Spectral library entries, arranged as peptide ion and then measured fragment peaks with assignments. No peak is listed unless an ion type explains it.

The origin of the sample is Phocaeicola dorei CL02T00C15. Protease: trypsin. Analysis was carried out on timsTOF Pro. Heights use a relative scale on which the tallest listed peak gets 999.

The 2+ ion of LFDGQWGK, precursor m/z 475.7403
- 233.163 | 72 a2
- 358.179 | 38 b3-H2O
- 373.180 | 38 y3-NH3
- 390.214 | 77 y3
- 415.199 | 39 b4-H2O
- 575.290 | 184 y5
- 673.302 | 52 y6-NH3
- 690.318 | 999 y6
- 819.364 | 68 y7-H2O
- 837.385 | 324 y7
- 838.386 | 325 y7 isotope
Confidence: 95%